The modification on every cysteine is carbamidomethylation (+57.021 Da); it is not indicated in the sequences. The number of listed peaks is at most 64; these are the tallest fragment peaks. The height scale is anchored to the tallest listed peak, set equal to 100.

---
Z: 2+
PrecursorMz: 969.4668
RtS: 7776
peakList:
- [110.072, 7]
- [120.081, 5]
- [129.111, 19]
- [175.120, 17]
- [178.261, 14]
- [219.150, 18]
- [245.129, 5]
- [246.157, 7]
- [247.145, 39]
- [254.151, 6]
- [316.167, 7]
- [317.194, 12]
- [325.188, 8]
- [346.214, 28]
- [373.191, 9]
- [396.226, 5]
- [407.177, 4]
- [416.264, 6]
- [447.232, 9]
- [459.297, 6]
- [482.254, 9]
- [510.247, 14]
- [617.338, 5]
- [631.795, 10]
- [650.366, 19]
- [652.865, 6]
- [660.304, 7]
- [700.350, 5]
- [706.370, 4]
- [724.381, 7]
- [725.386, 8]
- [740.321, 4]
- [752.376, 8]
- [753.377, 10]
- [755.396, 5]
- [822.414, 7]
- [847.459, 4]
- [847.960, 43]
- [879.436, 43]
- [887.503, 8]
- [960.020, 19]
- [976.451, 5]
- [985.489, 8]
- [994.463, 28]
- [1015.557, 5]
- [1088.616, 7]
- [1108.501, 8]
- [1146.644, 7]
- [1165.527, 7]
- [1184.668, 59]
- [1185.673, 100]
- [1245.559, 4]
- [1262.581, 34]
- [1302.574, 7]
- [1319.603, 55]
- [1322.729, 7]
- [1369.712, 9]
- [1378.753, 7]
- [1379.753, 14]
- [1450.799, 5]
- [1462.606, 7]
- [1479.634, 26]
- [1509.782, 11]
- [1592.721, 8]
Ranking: {"FVVLCGPGNN[Deamidated]GGDAYVAAR": "50%", "FVVICGPGNN[Deamidated]GGDAYVAAR": "50%"}
Leucine and isoleucine cannot be told apart here.
Annotated peaks, taking the likeliest candidate:
120.081	immonium F
175.120	y1
219.150	a2
246.157	y2
247.145	b2
317.194	y3
346.214	b3
373.191	int. VLC
416.264	y4
459.297	b4
631.795	y13^2+
650.366	y6
660.304	y14^2+
740.321	y15^2+
755.396	b7-H2O
822.414	y8
879.436	y9
976.451	y10-H2O
994.463	y10
1108.501	y11
1165.527	y12
1245.559	y13-NH3
1262.581	y13
1302.574	y14-NH3
1319.603	y14
1462.606	y15-NH3
1479.634	y15
1592.721	y16

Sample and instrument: The origin of the sample is Rhizobium etli CFN 42. The digest was prepared with trypsin. The peptide ions were fragmented by HCD; the mass spectrometer was LTQ.